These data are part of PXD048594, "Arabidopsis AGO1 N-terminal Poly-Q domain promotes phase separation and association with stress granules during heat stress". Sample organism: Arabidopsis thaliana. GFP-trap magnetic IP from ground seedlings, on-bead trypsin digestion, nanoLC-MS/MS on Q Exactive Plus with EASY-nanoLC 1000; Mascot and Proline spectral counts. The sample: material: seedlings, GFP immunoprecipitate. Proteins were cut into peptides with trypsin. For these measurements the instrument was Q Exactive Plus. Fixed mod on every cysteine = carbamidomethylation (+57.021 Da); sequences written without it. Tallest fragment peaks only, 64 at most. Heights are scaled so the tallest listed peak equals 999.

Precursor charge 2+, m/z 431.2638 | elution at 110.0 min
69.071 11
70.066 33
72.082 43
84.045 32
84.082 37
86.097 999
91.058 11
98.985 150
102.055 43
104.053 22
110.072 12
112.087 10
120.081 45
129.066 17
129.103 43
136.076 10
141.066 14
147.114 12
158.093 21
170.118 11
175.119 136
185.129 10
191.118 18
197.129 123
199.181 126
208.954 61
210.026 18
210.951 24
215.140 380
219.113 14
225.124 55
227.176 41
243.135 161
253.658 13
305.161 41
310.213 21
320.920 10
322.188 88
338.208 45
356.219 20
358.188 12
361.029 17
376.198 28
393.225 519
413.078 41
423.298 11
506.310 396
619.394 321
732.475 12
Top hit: ELLIAFR (99%)
Elemental formula: C41H68N10O10; Monoisotopic mass: 860.5120 Da; Mass error: +1.2 ppm; Explained intensity: 82%; Backbone bonds with an ion: 6 of 6; Neutral mass: 860.513 Da
Fragment annotation: 175.119 is y1; 322.188 is y2; 393.225 is y3; 506.310 is y4; 253.658 is y4^2; 619.394 is y5; 732.475 is y6; 243.135 is b2; 356.219 is b3; 158.093 is y1-NH3; 305.161 is y2-NH3; 376.198 is y3-NH3; 225.124 is b2-H2O; 338.208 is b3-H2O; 102.055 is a1; 215.140 is a2; 185.129 is IA internal; 191.118 is AF-CO internal; 199.181 is LL-CO internal; 219.113 is AF internal; 227.176 is LL internal; 84.045 is immonium E-H2O; 86.097 is immonium L/I; 112.087 is immonium R-NH3; 120.081 is immonium F